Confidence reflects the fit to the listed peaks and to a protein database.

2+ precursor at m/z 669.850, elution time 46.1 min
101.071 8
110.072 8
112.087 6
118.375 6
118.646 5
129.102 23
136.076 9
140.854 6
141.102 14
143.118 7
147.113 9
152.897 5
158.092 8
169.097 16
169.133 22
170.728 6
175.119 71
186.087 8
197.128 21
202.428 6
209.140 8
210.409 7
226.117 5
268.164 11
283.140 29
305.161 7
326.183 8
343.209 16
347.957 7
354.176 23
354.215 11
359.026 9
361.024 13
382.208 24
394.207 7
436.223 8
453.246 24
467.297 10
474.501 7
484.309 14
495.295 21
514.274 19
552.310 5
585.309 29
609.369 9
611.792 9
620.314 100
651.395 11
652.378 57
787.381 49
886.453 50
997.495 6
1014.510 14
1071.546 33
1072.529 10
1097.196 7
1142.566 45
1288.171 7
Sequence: VPAGQVW(+15.99)AGNPAR, 0.90
PTMs: oxidation on W7 | Elemental formula: C59H91N19O17 | Calculated mass: 1337.6840 Da | Intensity explained: 63% | Backbone bonds with an ion: 10 of 12 | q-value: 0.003 | Protein: Uncharacterized protein (AXG93_1052s1320, A0A176VU33) | Residues: 175-187 | Neutral mass: 1337.685 Da
Peak assignments: Q immonium at 101.071, R-17 immonium at 112.087, internal PA-28 at 141.102, y1-17 at 158.092, internal PA at 169.097, a2 at 169.133, y1 at 175.119, internal GQ at 186.087, b2 at 197.128, internal PAG at 226.117, b3 at 268.164, internal NPA at 283.140, y3-17 at 326.183, y3 at 343.209, internal PAGQ at 354.176, b5-17 at 436.223, b5 at 453.246, y5 at 514.274, b6 at 552.310, y6 at 585.309, y12-17(2+) at 611.792, y12(2+) at 620.314, y7 at 787.381, y8 at 886.453, y9-17 at 997.495, y9 at 1014.510, y11 at 1142.566

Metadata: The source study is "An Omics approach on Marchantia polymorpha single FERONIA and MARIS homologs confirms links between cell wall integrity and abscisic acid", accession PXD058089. Taxonomy: Marchantia polymorpha. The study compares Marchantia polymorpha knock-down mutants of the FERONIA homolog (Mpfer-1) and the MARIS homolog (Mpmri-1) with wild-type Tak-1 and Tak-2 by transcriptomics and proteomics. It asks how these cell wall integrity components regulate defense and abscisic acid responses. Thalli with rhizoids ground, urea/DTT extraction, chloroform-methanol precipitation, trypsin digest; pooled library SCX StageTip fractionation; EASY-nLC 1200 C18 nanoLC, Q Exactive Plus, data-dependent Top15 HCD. Experimental condition: run type: fraction series; material: thallus with rhizoids; pooled conditions: Tak-1, Tak-2, Mpfer-1, Mpmri-1; extract: strong cation exchange fractionation; fraction: SCX fraction 8. Protease for the digest: trypsin. Acquisition: HCD on Q Exactive Plus.